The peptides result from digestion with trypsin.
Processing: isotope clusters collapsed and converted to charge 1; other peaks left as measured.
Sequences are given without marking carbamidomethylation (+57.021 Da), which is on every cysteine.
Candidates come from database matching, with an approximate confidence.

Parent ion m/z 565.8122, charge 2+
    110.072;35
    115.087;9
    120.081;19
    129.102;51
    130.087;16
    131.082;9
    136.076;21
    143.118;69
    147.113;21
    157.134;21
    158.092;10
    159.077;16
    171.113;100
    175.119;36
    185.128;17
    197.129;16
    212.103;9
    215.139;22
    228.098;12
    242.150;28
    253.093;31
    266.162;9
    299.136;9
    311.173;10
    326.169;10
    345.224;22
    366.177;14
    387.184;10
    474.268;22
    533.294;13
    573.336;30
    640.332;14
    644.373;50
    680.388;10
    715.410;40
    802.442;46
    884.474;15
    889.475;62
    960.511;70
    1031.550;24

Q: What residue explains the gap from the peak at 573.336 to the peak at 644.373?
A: The step is 71.037; alanine (A) has residue mass 71.037 and matches it.

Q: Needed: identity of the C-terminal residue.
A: It is arginine (R).

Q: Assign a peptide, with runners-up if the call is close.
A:
  VAASSAAVELGR 99%

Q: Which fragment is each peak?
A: b2 (171.113) | y10 (960.511) | a2 (143.118) | y9 (889.475) | y6 (644.373) | y8 (802.442) | y7 (715.410) | y1 (175.119) | y5 (573.336) | b3 (242.150) | y11 (1031.550) | y3 (345.224) | y4 (474.268) | internal-AS (159.077) | b4-H2O (311.173) | y1-NH3 (158.092) | internal-AS-CO (131.082)

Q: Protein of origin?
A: SFRICE_011216 (SFRICE_011216, A0A2H1WCL8, Spodoptera frugiperda), residues 43 to 54; it is shared, with other genes numbering 1.